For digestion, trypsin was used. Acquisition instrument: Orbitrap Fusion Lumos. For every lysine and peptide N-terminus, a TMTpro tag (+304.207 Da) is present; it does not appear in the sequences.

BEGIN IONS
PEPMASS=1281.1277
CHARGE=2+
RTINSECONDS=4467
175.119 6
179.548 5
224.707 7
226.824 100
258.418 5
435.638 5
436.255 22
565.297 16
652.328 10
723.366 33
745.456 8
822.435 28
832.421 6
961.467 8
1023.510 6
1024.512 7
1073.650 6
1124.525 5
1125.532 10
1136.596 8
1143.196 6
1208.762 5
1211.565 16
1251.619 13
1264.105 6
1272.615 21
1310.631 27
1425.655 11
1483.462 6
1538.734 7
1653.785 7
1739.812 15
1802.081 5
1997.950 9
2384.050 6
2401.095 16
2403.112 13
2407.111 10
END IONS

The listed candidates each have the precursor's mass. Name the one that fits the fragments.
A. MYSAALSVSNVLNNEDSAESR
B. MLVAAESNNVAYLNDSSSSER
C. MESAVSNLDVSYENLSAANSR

Select C (MESAVSNLDVSYENLSAANSR). Counting the matched b and y ions gives 2 for A, 2 for B and 17 for C.

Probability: 0.99
Peak labels:
* 175.119 = y1
* 436.255 = b1
* 565.297 = b2
* 652.328 = b3
* 723.366 = b4
* 822.435 = b5
* 832.421 = y8
* 961.467 = y9
* 1023.510 = b7
* 1024.512 = b7 13C
* 1124.525 = y10
* 1136.596 = b8
* 1211.565 = y11
* 1251.619 = b9
* 1272.615 = precursor-NH3++
* 1310.631 = y12
* 1425.655 = y13
* 1538.734 = y14
* 1739.812 = y16